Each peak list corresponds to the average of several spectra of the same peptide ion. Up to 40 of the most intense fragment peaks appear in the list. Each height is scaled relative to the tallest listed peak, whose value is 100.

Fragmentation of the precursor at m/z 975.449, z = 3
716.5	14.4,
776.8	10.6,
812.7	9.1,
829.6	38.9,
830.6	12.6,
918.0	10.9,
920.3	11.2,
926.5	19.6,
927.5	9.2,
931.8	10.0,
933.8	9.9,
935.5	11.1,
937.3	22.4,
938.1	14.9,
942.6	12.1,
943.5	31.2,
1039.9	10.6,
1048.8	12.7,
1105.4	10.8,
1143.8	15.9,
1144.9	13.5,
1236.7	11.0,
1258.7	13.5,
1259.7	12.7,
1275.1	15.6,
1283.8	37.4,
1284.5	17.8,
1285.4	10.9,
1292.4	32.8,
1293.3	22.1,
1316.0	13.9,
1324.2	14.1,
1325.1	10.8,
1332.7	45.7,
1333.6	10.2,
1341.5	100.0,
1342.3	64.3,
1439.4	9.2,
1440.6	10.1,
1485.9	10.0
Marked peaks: [(716.5, "y6"), (829.6, "y7"), (942.6, "y8"), (1143.8, "y10"), (1258.7, "y11"), (1485.9, "y13"), (1284.5, "b22++"), (1341.5, "b23++"), (1292.4, "b23-H3PO4++"), (1048.8, "y18++ or b18++"), (1105.4, "b19++ or y19++"), (830.6, "y7 isotope"), (1144.9, "y10 isotope"), (1259.7, "y11 isotope")]
Sequence: ALS(ph)ESFNHMDNINLDNSILNNMIPK
Estimated probability: 0.55
Other possibilities: ALSES(ph)FNHMDNINLDNSILNNMIPK (prob. 0.35)
Positional isomers that this scan does not fully resolve.

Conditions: Species sampled: Plasmodium falciparum. The fragmentation method was CID. Low-resolution MS/MS; allow 0.5 m/z on fragment masses.